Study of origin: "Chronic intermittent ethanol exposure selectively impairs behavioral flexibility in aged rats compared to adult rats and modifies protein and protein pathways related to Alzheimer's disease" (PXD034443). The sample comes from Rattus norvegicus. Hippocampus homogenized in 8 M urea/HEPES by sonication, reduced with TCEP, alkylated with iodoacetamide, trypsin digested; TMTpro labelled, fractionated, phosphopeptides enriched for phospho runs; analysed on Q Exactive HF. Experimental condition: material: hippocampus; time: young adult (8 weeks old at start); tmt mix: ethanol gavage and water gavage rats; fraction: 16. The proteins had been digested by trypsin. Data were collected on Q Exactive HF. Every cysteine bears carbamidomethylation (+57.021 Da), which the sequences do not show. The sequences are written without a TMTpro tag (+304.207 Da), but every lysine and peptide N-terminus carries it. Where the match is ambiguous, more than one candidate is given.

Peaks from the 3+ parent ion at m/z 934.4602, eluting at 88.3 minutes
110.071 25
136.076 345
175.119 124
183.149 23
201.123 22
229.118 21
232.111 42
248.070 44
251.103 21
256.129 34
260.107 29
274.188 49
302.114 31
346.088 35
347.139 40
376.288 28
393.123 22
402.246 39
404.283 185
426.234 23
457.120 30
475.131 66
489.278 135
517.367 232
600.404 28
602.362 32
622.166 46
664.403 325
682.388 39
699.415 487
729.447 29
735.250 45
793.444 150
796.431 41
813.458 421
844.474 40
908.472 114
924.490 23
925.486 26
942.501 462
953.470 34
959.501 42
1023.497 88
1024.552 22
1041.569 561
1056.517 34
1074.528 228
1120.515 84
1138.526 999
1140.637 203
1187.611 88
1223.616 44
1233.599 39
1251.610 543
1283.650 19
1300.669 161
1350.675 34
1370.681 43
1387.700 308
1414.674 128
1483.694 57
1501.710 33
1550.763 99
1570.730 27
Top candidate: VLM[+15.9949]EDDDLYSCVVENPISQVR
Estimated probability: 99%
Other possibilities: nothing close
Elemental formula: C113[13C]7H194N28[15N]2O42S2
Precursor mass error: +0.1 ppm
Explained intensity: 95%
Bond coverage: 20 of 20
Taxon: Rattus norvegicus
Order taken from the database: none
Matched peaks:
m/z 136.08: immonium Y
m/z 175.12: y1
m/z 201.12: int. IS
m/z 229.12: int. DL
m/z 232.11: int. CV-CO
m/z 248.07: int. SC
m/z 251.10: int. YS
m/z 260.11: int. CV
m/z 274.19: y2
m/z 346.09: int. DDD
m/z 347.14: int. SCV
m/z 376.29: a1
m/z 402.25: y3
m/z 404.28: b1
m/z 426.23: int. PISQ
m/z 475.13: int. EDDD
m/z 489.28: y4
m/z 517.37: b2
m/z 600.40: b3-CH4SO
m/z 602.36: y5
m/z 664.40: b3
m/z 682.39: y6-NH3
m/z 699.42: y6
m/z 729.45: b4-CH4SO
m/z 793.44: b4
m/z 796.43: y7-NH3
m/z 813.46: y7
m/z 844.47: b5-CH4SO
m/z 908.47: b5
m/z 924.49: y8-H2O
m/z 925.49: y8-H2O isotope
m/z 942.50: y8
m/z 959.50: b6-CH4SO
m/z 1023.50: b6
m/z 1041.57: y9
m/z 1074.53: b7-CH4SO
m/z 1120.52: b7-H2O
m/z 1138.53: b7
m/z 1140.64: y10
m/z 1187.61: b8-CH4SO
m/z 1223.62: a8
m/z 1233.60: b8-H2O
m/z 1251.61: b8
m/z 1283.65: y11-NH3
m/z 1300.67: y11
m/z 1350.68: b9-CH4SO
m/z 1370.68: y12-NH3
m/z 1387.70: y12
m/z 1414.67: b9
m/z 1483.69: b10-H2O
m/z 1501.71: b10
m/z 1550.76: y13